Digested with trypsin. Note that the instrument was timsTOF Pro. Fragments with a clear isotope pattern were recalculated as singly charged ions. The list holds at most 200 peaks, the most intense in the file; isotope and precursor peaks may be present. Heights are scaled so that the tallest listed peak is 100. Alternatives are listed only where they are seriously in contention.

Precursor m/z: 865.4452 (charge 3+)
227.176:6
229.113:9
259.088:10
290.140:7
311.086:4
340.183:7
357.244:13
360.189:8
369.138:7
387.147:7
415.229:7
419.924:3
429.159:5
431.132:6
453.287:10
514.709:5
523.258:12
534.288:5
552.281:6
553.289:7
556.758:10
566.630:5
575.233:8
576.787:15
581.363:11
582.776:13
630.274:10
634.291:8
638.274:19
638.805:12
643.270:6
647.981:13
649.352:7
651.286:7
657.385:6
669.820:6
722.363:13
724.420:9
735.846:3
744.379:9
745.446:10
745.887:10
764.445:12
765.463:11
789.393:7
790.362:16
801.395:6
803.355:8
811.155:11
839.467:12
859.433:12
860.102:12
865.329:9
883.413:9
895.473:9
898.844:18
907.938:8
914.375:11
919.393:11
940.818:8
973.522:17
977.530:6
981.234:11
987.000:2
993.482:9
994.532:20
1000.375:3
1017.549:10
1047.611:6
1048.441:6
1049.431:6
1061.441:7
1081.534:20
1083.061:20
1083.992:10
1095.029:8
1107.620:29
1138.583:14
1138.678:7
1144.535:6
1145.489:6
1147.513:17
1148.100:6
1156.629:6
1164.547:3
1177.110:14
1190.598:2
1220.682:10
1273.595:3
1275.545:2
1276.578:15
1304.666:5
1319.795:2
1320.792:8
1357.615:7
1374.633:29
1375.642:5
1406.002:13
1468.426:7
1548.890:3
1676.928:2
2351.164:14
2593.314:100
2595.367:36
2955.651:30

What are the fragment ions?
- y4, 415.23
- y5, 552.28
- y7, 764.45
- y9, 994.53
- y10, 1107.62
- y11, 1220.68
- y12, 1319.80
- y13(2+), 724.42
- y18(2+), 1017.55
- b7, 790.36
- b8, 919.39
- b9, 1048.44
- b10, 1147.51
- b12, 1374.63
- b13(2+), 744.38
- b21, 2351.16
- b12-NH3, 1357.62
- b13-NH3(2+), 735.85
- b19-H2O(2+), 1081.53
- precursor-H2O(3+), 859.43
- b12 13C, 1375.64

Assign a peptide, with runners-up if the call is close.
- SKSEETQEEVQVLLETLVHGNPK (99%)

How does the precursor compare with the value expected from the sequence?
Calculated m/z 865.4485 implies an error of -3.8 ppm.